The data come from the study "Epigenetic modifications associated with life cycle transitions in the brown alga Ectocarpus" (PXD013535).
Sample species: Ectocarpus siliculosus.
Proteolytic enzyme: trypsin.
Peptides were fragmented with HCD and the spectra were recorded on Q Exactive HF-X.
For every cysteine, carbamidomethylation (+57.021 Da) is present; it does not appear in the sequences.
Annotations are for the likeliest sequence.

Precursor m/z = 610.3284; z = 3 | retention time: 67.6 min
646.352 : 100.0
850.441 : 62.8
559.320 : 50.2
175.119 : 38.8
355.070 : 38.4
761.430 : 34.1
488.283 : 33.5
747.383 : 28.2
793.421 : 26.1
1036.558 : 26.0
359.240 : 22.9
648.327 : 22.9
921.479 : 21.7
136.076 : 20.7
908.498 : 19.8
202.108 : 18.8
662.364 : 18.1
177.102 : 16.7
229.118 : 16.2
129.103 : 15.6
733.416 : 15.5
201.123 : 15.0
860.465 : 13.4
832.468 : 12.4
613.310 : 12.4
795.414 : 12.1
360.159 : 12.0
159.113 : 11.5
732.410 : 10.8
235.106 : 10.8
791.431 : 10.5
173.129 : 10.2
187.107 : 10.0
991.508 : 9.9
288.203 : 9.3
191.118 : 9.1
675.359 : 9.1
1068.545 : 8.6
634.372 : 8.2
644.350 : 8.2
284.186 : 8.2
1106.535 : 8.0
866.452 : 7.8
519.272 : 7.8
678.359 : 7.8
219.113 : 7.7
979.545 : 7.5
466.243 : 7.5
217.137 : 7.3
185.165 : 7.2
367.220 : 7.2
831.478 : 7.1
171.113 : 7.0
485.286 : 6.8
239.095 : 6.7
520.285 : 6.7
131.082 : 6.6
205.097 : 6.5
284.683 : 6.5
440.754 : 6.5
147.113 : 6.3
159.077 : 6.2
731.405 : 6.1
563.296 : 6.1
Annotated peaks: internal-SA-CO at 131.08; internal-SA at 159.08; internal-SV-CO at 159.11; b2 at 171.11; y1 at 175.12; internal-GF-CO at 177.10; internal-SV at 187.11; internal-FA-CO at 191.12; internal-GF at 205.10; internal-FA at 219.11; internal-FS at 235.11; y2 at 288.20; y3 at 359.24; y4 at 488.28; internal-PHSVV at 520.29; y5 at 559.32; b6 at 563.30; a7 at 634.37; b7-H2O at 644.35; y6 at 646.35; b7 at 662.36; b8 at 761.43; y7 at 793.42; y8 at 850.44; b9 at 908.50; y9 at 921.48; b10 at 979.55; b11 at 1036.56; y10 at 1068.55
Candidate peptides:
1) LGAPHSVVFAGFSAEALR - very strong
Mods: none
Theoretical neutral mass: 1827.9632 Da
Precursor error: +0.1 ppm
Explained intensity: 59%
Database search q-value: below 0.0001
Source protein: Acetyl-coenzyme A synthetase (Esi_0014_0168, D8LF03)
Position in protein: 190-207
Organism: Ectocarpus siliculosus
Neutral mass: 1827.963 Da
Order not fixed by the main ion series: L1-G2, A3-S6